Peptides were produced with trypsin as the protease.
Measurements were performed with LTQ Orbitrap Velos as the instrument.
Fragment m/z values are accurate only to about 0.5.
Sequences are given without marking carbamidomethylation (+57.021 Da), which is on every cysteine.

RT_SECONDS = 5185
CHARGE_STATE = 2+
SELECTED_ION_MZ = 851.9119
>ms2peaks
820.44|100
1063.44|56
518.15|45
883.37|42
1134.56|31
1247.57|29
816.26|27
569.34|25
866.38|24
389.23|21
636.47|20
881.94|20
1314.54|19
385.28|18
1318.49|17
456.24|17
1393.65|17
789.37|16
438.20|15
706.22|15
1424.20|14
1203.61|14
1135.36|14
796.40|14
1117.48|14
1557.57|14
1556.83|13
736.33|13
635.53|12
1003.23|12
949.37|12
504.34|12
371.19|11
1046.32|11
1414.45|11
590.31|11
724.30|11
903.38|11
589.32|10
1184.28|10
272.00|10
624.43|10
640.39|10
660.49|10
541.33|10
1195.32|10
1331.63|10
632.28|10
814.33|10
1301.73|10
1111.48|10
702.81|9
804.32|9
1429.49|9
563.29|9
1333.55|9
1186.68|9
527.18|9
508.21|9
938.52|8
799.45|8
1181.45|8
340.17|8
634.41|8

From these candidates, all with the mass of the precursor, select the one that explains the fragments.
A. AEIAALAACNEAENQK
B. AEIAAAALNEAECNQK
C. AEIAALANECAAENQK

AEIAALANECAAENQK, listed as C. Matched b and y ions per candidate: 15 for A, 10 for B and 19 for C.

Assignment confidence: 99%
Peak identities: y3 389.23 | y4 518.15 | y5 589.32 | y6 660.49 | y7 820.44 | y8 949.37 | y9 1063.44 | y10 1134.56 | y11 1247.57 | y11^2 624.43 | y12 1318.49 | b4 385.28 | b5 456.24 | b6 569.34 | b7 640.39 | b9 883.37 | b13 1314.54 | b15 1556.83 | y3-H2O 371.19 | y9-NH3 1046.32 | y10-NH3 1117.48 | b5-H2O 438.20 | b8-H2O 736.33 | b9-NH3 866.38 | a6 541.33